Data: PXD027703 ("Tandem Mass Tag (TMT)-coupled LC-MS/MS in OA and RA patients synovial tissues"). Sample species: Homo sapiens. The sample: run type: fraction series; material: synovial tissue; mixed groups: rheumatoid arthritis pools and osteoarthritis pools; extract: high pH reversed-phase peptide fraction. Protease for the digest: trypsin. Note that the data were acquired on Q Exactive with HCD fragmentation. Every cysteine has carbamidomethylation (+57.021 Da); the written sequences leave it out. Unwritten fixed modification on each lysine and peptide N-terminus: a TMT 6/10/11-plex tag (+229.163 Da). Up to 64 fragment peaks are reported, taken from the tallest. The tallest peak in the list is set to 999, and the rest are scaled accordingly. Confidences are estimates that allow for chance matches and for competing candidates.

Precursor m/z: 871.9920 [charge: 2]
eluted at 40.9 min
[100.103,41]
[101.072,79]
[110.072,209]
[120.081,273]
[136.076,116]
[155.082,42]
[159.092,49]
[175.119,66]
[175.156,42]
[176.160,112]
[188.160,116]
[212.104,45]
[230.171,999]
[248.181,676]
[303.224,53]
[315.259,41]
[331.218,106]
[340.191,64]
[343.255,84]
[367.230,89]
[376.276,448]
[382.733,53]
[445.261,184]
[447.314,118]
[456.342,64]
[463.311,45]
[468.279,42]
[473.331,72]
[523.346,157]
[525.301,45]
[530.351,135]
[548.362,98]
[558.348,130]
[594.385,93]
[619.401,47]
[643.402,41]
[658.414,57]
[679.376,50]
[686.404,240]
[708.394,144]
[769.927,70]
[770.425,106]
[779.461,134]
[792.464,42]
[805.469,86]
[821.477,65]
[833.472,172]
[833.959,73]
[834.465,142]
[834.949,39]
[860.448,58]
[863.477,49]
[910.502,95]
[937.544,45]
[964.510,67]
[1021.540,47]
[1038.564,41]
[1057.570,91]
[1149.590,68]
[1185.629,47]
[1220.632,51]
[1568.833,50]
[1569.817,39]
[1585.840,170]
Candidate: TNLQFMGQAFK (99%)
Elemental formula: C74[13C]8H129N17[15N]2O20S; Precursor error: +5.9 ppm; Explained intensity: 51%; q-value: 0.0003; Observed mass: 1741.969 Da; Order not fixed by the main ion series: none
Labelled peaks: 101.072 Q immonium; 120.081 F immonium; 230.171 intact tag; 303.224 a(1); 331.218 b(1); 376.276 y(1); 445.261 b(2); 523.346 y(2); 530.351 a(3); 558.348 b(3); 594.385 y(3); 658.414 a(4); 686.404 b(4); 779.461 y(5); 833.472 b(5); 863.477 precursor-NH3²⁺; 910.502 y(6); 964.510 b(6); 1021.540 b(7); 1057.570 y(7); 1149.590 b(8); 1185.629 y(8); 1220.632 b(9)